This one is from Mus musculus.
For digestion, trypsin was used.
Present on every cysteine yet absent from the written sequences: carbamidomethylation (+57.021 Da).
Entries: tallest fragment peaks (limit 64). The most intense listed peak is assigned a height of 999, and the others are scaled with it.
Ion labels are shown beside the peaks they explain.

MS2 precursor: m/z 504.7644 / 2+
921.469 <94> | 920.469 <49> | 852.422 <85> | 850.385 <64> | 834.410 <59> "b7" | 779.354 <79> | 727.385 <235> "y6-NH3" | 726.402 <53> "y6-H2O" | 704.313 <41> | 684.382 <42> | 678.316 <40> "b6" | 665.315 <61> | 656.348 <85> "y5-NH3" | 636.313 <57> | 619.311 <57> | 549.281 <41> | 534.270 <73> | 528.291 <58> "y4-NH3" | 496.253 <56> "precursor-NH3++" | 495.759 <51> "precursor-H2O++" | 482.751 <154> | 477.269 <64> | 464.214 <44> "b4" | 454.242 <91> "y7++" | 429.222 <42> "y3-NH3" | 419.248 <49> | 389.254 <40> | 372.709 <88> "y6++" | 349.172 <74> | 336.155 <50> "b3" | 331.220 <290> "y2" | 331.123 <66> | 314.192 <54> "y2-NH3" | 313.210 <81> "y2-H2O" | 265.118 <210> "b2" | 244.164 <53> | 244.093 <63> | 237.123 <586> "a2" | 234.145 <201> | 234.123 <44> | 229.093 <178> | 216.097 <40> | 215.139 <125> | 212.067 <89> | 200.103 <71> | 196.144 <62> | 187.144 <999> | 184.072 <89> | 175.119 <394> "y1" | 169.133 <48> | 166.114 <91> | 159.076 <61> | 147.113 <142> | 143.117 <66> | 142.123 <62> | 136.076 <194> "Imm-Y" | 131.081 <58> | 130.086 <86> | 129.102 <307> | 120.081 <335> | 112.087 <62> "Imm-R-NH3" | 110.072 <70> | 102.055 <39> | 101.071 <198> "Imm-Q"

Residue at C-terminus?
Arginine, written R.

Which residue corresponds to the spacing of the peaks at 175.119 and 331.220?
The residue matching the gap of 156.101 is arginine (R), residue mass 156.101.

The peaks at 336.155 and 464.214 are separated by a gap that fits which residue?
Observed 128.059, residue mass 128.059, matched to glutamine (Q).

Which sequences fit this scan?
1. TYAQVDRR (very high, 99%)

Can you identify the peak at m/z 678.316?
The ion b6 accounts for m/z 678.316: the first 6 residues (TYAQVD), charge 1+.

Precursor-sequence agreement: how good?
theoretical_mz=504.7647; error=-0.6 ppm.